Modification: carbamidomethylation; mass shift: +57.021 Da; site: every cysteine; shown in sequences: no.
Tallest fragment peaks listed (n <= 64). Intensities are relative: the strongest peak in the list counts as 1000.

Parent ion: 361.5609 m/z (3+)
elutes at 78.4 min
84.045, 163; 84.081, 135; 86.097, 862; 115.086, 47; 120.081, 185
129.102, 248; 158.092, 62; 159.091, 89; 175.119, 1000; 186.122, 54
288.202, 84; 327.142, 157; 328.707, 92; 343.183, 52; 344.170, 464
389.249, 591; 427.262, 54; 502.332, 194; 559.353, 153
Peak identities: imm(Q-NH3) (84.045), imm(K-NH3) (84.081), imm(L/I) (86.097), y1-NH3+ (158.092), y1+ (175.119), b2+ (186.122), y2+ (288.202), y6++ (328.707), y3+ (389.249), b4+ (427.262), y4+ (502.332), y5+ (559.353)
Peptide candidates:
1. GKLQPGITLR [99%]
PTMs: none
Share of listed intensity explained: 74%
Backbone bonds with an ion: 7 of 9
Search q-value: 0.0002
Protein: Aconitate hydratase B (acnB, Q88KF1)
Location: 541-550
Species: Pseudomonas putida

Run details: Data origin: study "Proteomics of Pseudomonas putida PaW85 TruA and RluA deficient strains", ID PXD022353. organism=Pseudomonas putida KT2440. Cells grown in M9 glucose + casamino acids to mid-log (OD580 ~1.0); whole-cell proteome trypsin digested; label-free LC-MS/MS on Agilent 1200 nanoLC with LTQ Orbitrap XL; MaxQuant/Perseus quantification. Recorded for this sample: strain: PaW85 (KT2440 isogenic); material: whole cells; genotype: rluA deletion; medium: M9 glucose + casamino acids; time: mid-log phase. The enzyme used for digestion was trypsin. The mass spectrometer was LTQ Orbitrap XL.